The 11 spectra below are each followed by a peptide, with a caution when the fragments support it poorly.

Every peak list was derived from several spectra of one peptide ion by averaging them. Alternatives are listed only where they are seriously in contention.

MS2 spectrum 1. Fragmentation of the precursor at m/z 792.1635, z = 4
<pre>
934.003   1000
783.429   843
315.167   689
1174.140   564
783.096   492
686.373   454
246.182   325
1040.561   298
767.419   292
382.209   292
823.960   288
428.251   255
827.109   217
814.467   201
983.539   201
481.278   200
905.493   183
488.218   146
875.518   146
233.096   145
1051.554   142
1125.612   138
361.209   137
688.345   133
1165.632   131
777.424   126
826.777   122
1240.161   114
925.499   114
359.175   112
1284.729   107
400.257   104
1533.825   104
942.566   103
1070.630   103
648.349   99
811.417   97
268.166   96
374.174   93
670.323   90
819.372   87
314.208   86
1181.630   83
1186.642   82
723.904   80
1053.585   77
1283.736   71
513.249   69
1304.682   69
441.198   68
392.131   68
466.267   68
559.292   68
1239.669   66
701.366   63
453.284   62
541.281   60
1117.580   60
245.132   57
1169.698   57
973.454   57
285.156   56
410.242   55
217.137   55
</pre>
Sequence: SINLMEMPGLNVGYLSYNVQKKPLDDVK
Confidence: 0.99
Taxon: Escherichia coli
Explained peaks: 246.182 = y2 | 361.209 = y3 | 686.373 = y6 | 814.467 = y7 | 942.566 = y8 | 1070.630 = y9 | 1169.698 = y10 | 1283.736 = y11 | 723.904 = y12++ | 1533.825 = y13 | 767.419 = y13++ | 823.960 = y14++ | 905.493 = y15++ | 934.003 = y16++ | 983.539 = y17++ | 1040.561 = y18++ | 1125.612 = y20++ | 1174.140 = y21++ | 783.096 = y21+++ | 1239.669 = y22++ | 826.777 = y22+++ | 315.167 = b3 | 428.251 = b4 | 559.292 = b5 | 819.372 = b7 | 973.454 = b9 | 1165.632 = y21-NH3++ | 410.242 = b4-H2O | 541.281 = b5-H2O | 670.323 = b6-H2O | 400.257 = a4 | 217.137 = internal LM-CO | 245.132 = internal LM | 268.166 = internal PGL | 285.156 = internal GLN | 359.175 = internal NLM | 374.174 = internal LME | 382.209 = internal PGLN | 392.131 = internal MEM | 441.198 = internal PLDD | 481.278 = internal PGLNV | 488.218 = internal NLME | 783.429 = y21+++ 13C | 827.109 = y22+++ 13C | 1240.161 = y22++ 13C | 1284.729 = y11 13C

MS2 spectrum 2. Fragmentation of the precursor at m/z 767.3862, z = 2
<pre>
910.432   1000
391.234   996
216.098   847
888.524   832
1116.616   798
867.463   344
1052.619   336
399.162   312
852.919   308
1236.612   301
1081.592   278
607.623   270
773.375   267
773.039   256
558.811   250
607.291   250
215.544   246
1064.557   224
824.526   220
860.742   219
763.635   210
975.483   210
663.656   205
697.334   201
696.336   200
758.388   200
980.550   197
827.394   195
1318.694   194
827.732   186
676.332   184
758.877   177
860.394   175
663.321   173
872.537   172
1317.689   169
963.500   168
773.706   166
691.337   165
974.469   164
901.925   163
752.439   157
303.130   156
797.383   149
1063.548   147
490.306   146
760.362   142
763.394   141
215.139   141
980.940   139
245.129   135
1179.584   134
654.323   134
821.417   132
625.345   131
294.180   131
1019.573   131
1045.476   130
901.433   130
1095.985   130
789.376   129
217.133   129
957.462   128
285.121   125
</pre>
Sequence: SQSN[Deamidated]PMPIIM[Oxidation]VTAK
Confidence: 0.90
Taxon: Escherichia coli
Explained peaks: 888.524 = y8 | 1116.616 = y10 | 558.811 = y10++ | 216.098 = b2 | 303.130 = b3 | 824.526 = y8-CH4SO | 1052.619 = y10-CH4SO | 285.121 = b3-H2O | 758.388 = prec-H2O++ | 758.877 = prec-NH3++

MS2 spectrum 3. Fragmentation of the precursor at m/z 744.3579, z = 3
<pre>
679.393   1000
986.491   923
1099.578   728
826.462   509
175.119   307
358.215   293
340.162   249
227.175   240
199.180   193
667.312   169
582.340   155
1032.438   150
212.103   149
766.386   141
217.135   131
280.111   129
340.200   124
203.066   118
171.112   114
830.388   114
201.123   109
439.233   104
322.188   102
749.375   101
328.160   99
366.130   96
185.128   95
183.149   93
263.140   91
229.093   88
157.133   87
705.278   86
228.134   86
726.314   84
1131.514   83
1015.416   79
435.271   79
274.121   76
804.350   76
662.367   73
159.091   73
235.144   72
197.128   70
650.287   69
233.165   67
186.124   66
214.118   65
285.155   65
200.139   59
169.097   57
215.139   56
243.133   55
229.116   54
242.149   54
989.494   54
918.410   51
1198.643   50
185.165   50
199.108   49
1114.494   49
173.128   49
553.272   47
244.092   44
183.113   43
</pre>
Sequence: SDYPNQVNN[Deamidated]VLC[Carbamidomethyl]FPFIFR
Confidence: 0.60
Competing matches: SDYPNQVN[Deamidated]NVLC[Carbamidomethyl]FPFIFR (prob. 0.35)
Taxon: Escherichia coli
Explained peaks, assuming the first: 175.119 = y1 | 322.188 = y2 | 435.271 = y3 | 582.340 = y4 | 679.393 = y5 | 340.200 = y5++ | 826.462 = y6 | 986.491 = y7 | 1099.578 = y8 | 1198.643 = y9 | 203.066 = b2 | 366.130 = b3 | 705.278 = b6 | 804.350 = b7 | 662.367 = y5-NH3 | 1015.416 = b9-H2O | 186.124 = internal VN-CO | 200.139 = internal QV-CO | 212.103 = internal PN | 214.118 = internal VN | 228.134 = internal QV | 274.121 = internal LC[Carbamidomethyl] | 340.162 = internal PNQ | 358.215 = internal PFI | 439.233 = internal PNQV | 553.272 = internal PNQVN

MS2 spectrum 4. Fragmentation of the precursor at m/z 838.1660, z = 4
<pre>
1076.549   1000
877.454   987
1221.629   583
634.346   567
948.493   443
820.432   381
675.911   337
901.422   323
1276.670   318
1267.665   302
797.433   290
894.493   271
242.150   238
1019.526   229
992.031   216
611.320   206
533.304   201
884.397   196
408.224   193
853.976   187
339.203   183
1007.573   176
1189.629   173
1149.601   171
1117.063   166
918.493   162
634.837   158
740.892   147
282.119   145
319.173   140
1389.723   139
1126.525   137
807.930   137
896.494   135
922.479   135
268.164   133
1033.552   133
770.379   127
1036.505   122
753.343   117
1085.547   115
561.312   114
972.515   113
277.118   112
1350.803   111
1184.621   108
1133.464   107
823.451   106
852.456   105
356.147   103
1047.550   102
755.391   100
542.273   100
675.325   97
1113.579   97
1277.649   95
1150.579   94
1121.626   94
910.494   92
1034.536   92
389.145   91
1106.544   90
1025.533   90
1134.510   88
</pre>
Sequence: SDWATM[Oxidation]QFAAEIFEILNVPHHVEVVSAHR
Confidence: 0.90
Taxon: Escherichia coli
Explained peaks: 797.433 = y7 | 896.494 = y8 | 1033.552 = y9 | 1267.665 = y11 | 740.892 = y13++ | 853.976 = y15++ | 918.493 = y16++ | 992.031 = y17++ | 389.145 = b3

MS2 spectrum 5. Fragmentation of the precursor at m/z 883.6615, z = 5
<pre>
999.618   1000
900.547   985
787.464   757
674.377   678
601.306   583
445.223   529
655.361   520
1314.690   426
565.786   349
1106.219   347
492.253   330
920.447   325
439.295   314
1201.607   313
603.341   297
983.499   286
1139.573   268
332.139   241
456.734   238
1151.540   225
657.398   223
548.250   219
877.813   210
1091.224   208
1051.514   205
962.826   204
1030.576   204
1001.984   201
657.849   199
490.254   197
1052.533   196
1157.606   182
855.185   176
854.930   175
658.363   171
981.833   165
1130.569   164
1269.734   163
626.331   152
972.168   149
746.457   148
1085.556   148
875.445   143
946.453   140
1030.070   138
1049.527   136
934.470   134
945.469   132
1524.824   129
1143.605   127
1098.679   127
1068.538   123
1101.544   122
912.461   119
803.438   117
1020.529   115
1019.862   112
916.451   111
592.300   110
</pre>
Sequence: SGRDPISQAAFALPLPAKDKPSYGMATDMQGNVVLLALDEVK
Confidence: 0.90
Taxon: Escherichia coli
Explained peaks: 490.254 = y4 | 603.341 = y5 | 674.377 = y6 | 787.464 = y7 | 900.547 = y8 | 999.618 = y9 | 1098.679 = y10 | 626.331 = b6 | 912.461 = b9 | 456.734 = b9++ | 983.499 = b10 | 492.253 = b10++ | 1130.569 = b11 | 565.786 = b11++ | 1201.607 = b12 | 601.306 = b12++ | 1314.690 = b13 | 657.849 = b13++ | 1524.824 = b15 | 962.826 = b28+++ | 1106.219 = b32+++ | 592.300 = b12-H2O++

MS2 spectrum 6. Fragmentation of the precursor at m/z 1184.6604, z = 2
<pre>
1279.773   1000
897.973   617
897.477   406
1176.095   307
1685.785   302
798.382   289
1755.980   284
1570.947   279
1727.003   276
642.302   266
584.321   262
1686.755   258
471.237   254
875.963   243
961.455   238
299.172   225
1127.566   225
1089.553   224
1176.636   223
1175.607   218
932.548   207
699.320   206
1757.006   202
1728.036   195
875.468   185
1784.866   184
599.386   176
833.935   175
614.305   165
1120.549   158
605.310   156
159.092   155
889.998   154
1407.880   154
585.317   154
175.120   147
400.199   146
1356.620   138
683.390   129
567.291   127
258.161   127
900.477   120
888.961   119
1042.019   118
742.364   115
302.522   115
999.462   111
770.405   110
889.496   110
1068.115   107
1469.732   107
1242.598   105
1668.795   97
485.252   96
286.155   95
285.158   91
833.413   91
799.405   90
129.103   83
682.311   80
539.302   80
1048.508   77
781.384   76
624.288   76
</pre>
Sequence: SFGNVHGVYKPGNVVLTPTILR
Confidence: 0.90
Taxon: Escherichia coli
Explained peaks: 175.120 = y1 | 599.386 = y5 | 1279.773 = y12 | 1407.880 = y13 | 1570.947 = y14 | 1727.003 = y16 | 932.548 = y17++ | 642.302 = b6 | 699.320 = b7 | 798.382 = b8 | 961.455 = b9 | 1089.553 = b10 | 624.288 = b6-H2O | 682.311 = b7-NH3 | 781.384 = b8-NH3 | 614.305 = a6 | 770.405 = a8

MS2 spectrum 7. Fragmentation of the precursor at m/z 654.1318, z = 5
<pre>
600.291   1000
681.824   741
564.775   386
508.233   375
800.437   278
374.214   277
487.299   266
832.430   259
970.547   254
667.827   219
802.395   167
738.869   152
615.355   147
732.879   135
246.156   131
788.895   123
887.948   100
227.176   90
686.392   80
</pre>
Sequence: RYEEVSHNLAYIQAQLDEHGINAQIQAR
Confidence: 0.90
Taxon: Escherichia coli
Explained peaks: 246.156 = y2 | 374.214 = y3 | 487.299 = y4 | 615.355 = y5 | 686.392 = y6 | 800.437 = y7 | 970.547 = y9 | 732.879 = y13++ | 832.430 = y15++ | 508.233 = b8++ | 564.775 = b9++ | 600.291 = b10++ | 681.824 = b11++ | 802.395 = b13++ | 667.827 = y12-NH3++ | 887.948 = y16-NH3++

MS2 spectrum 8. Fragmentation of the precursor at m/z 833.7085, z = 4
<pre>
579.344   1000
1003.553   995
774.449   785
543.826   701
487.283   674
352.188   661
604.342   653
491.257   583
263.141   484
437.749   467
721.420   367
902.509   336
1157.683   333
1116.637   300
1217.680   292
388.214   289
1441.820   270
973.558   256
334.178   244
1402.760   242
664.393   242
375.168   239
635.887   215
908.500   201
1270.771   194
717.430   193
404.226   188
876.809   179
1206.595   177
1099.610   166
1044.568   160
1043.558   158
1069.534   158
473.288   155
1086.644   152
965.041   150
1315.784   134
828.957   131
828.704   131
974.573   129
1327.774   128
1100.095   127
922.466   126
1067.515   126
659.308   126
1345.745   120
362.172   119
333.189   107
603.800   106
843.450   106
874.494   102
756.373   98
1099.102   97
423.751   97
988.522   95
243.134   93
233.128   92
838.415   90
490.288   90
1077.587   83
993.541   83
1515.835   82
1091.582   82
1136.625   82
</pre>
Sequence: RVPHIGDVVLAIGNPYN[Deamidated]LGQTITQGIISATGR
Confidence: 0.95
Taxon: Escherichia coli
Explained peaks: 333.189 = y3 | 404.226 = y4 | 491.257 = y5 | 604.342 = y6 | 717.430 = y7 | 774.449 = y8 | 902.509 = y9 | 1003.553 = y10 | 1116.637 = y11 | 1217.680 = y12 | 1345.745 = y13 | 1402.760 = y14 | 1515.835 = y15 | 490.288 = b4 | 388.214 = b7++ | 874.494 = b8 | 437.749 = b8++ | 973.558 = b9 | 487.283 = b9++ | 1086.644 = b10 | 543.826 = b10++ | 1157.683 = b11 | 579.344 = b11++ | 1270.771 = b12 | 635.887 = b12++ | 1327.774 = b13 | 664.393 = b13++ | 1441.820 = b14 | 721.420 = b14++ | 1099.610 = y11-NH3 | 1100.095 = b21-NH3++ | 375.168 = internal NPY | 974.573 = b9 13C

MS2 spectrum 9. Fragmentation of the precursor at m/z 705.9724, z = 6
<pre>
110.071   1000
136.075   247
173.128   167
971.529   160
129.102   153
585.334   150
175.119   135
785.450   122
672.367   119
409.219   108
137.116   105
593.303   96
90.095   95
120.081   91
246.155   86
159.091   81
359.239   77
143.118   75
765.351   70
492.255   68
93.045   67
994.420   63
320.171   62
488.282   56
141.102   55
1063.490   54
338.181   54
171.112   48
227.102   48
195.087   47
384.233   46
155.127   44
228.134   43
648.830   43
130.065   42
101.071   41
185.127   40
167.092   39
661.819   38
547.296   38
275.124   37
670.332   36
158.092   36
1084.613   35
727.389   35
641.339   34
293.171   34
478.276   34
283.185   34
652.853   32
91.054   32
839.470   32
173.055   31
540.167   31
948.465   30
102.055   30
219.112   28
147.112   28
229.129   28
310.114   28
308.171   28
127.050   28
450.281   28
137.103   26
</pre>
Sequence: SIHGDDDDHDHAEKSDEDHHHGDFNM[Oxidation]HLWLSPEIAR
Confidence: 0.90
Taxon: Escherichia coli
Explained peaks: 175.119 = y1 | 246.155 = y2 | 359.239 = y3 | 488.282 = y4 | 585.334 = y5 | 293.171 = y5++ | 672.367 = y6 | 785.450 = y7 | 971.529 = y8 | 1084.613 = y9 | 338.181 = b3 | 158.092 = y1-NH3 | 229.129 = y2-NH3 | 320.171 = b3-H2O | 173.128 = a2 | 167.092 = internal HG-CO | 173.055 = internal GD | 185.127 = internal IA | 195.087 = internal HG | 227.102 = internal PE | 275.124 = internal HH | 308.171 = internal IHG | 310.114 = internal HGD | 102.055 = Imm-E | 110.071 = Imm-H | 120.081 = Imm-F | 159.091 = Imm-W

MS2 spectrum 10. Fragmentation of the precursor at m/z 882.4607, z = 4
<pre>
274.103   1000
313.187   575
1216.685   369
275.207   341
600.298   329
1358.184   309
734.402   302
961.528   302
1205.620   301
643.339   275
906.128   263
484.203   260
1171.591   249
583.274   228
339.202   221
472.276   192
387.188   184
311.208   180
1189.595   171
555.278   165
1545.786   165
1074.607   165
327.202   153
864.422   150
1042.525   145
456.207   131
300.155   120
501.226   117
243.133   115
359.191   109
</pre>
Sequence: SGEINVVIPAAVFDGREVQPDQMINISGSLDKK
Confidence: 0.90
Taxon: Escherichia coli
Explained peaks: 275.207 = y2 | 734.402 = y7 | 961.528 = y9 | 1074.607 = y10 | 1545.786 = y14 | 1358.184 = y25++ | 274.103 = b3 | 387.188 = b4 | 501.226 = b5 | 600.298 = b6 | 359.191 = y7-NH3++ | 484.203 = b5-NH3 | 583.274 = b6-NH3 | 243.133 = internal EI | 300.155 = internal GEI | 313.187 = internal NVV | 327.202 = internal INV | 339.202 = internal PAAV

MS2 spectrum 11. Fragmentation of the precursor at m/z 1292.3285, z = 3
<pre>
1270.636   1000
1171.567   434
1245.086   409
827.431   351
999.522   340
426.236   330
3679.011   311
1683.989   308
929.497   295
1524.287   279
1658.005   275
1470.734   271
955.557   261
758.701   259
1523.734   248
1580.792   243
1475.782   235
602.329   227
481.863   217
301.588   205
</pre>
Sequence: SGPLAQYIVEDIYVSGVKEENITVVGDATPQPSSVGR
Confidence: 0.60
Explained peaks: 602.329 = y6 | 827.431 = y8 | 999.522 = y10 | 1171.567 = y12 | 1270.636 = y13 | 1470.734 = y15 | 426.236 = b5 | 929.497 = b9

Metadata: The specimen is from Escherichia coli. Ions fragmented via HCD.